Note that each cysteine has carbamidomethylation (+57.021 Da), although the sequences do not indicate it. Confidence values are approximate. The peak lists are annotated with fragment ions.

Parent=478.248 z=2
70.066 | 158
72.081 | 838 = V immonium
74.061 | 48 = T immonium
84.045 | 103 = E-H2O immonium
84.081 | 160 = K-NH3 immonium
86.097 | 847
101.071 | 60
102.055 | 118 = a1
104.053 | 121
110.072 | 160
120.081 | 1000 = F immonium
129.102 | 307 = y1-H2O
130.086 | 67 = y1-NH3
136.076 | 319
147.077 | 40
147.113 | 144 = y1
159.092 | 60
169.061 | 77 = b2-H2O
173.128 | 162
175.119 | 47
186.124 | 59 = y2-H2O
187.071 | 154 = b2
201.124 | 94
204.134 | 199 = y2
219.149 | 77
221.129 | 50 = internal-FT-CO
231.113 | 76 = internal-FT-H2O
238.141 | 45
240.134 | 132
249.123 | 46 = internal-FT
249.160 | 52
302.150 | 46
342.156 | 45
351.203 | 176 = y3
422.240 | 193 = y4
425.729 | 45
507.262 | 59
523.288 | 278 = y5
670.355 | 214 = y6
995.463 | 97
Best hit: EGVFTAFGK (secure)
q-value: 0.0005; Protein's organism: Nematostella vectensis; Residues the ladder does not order: E1-G2

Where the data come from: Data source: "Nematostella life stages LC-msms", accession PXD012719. The sample under study is from Nematostella vectensis. The digesting enzyme was trypsin. Instrument for these spectra: Q Exactive. Processing: isotope clusters collapsed and converted to charge 1; other peaks left as measured.